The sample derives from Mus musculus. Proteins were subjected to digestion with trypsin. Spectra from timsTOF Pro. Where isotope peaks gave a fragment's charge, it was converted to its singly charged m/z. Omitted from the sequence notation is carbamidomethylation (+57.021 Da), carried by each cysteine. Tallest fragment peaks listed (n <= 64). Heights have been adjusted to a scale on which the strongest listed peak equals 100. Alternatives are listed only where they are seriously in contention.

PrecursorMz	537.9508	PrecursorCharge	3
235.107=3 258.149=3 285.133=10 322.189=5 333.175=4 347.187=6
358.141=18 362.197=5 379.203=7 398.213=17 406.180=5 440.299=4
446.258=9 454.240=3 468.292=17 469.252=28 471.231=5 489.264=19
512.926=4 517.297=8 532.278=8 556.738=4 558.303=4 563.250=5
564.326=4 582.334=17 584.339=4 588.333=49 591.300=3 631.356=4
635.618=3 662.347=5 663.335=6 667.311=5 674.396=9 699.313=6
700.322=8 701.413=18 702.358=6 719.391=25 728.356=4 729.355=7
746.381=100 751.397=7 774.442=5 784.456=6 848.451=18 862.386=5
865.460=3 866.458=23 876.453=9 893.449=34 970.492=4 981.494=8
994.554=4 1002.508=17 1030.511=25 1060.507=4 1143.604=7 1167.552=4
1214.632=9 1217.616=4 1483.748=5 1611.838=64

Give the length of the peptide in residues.
A total of 14 residues.

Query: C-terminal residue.
K (lysine).

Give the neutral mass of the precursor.
That works out to 1610.831 Da: (m/z − 1.00728) × 3.

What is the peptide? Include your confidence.
RTPLYDFHLAHGGK 99%

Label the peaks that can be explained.
398.213	y4
469.252	y5
582.334	y6
719.391	y7
866.458	y8
981.494	y9
468.292	b4
631.356	b5
746.381	b6
893.449	b7
1030.511	b8
1143.604	b9
1214.632	b10
702.358	y7-NH3
729.355	b6-NH3
440.299	a4
865.460	a7
1002.508	a8
532.278	precursor-NH3+++
1611.838	precursor
285.133	internal FH
322.189	internal HLA

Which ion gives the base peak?
Peak m/z 746.381 -> b6: the first 6 residues (RTPLYD), charge 1+.

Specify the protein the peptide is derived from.
Aminomethyltransferase, mitochondrial (Amt, Q8CFA2), residues 35 to 48.

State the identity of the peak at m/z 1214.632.
The signal at m/z 1214.632 is annotated b10: the first 10 residues (RTPLYDFHLA), charge 1+.

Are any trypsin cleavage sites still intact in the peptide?
1; cleavage was missed after R1.